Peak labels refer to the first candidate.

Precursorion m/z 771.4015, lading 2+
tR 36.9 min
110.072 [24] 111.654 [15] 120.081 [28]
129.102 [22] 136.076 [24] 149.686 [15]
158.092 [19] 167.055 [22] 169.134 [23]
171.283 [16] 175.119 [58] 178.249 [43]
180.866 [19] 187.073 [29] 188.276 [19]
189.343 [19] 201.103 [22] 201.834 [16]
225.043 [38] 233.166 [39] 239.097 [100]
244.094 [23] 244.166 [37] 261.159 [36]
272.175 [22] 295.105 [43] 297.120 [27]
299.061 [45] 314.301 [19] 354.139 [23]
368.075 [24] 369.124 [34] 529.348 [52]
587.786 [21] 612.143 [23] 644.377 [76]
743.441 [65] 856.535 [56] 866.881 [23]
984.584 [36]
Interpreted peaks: [(644.377, "y5"), (743.441, "y6"), (175.119, "y1"), (856.535, "y7"), (529.348, "y4"), (984.584, "y8"), (187.073, "b2"), (297.120, "b4-H2O"), (244.094, "int GGE"), (354.139, "b5-H2O"), (158.092, "y1-NH3")]
Assignment: EGAGGGEQLVDQLIR - 99%
Formula: C64H108N20O24 | Error: +2.5 ppm | Explained intensity: 36% | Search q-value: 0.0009 | Protein match: F-box/WD repeat-containing protein 8 (FBXW8, Q8N3Y1) | Location: 90-104 | Neutral mass: 1540.788 Da | Order not shown by the fragments: E1-G2, A3-E7, Q12-I14

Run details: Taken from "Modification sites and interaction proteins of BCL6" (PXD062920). Species: Homo sapiens. Sample details: material: BCL6 immunocomplex gel band; extract: BCL6 immunoprecipitation, in-gel trypsin digest; treatment: bait: BCL6. Cleaved with trypsin. Instrument: Orbitrap Fusion Lumos, HCD.